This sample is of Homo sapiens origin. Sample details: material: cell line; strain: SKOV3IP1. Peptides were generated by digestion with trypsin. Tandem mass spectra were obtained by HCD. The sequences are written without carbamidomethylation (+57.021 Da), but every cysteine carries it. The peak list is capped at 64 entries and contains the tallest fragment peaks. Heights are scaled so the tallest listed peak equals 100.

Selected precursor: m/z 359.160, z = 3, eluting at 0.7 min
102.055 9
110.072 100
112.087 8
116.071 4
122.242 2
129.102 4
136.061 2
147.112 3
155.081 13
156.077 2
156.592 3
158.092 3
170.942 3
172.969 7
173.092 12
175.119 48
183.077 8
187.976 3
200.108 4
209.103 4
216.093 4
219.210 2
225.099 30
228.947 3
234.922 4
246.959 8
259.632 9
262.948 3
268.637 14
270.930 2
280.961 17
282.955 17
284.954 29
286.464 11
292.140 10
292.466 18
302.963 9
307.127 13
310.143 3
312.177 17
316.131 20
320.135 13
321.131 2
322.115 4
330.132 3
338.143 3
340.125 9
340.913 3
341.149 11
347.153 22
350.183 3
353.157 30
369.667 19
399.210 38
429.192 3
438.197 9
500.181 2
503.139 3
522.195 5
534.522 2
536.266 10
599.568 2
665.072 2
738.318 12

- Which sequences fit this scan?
  1. EAHSDHSHR (high, 99%)

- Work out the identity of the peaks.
  175.119 (y1); 312.177 (y2); 156.592 (y2^2+); 399.210 (y3); 200.108 (y3^2+); 536.266 (y4); 268.637 (y4^2+); 738.318 (y6); 369.667 (y6^2+); 438.197 (y7^2+); 292.466 (y7^3+); 338.143 (b3); 158.092 (y1-NH3); 259.632 (y4-H2O^2+); 429.192 (y7-H2O^2+); 183.077 (b2-H2O); 320.135 (b3-H2O); 522.195 (b5-H2O); 330.132 (b6-H2O^2+); 102.055 (a1); 173.092 (a2); 353.157 (precursor-H2O^3+); 209.103 (AH internal); 225.099 (HS internal); 322.115 (HSD-H2O internal); 340.125 (HSD internal); 110.072 (immonium H); 112.087 (immonium R-NH3)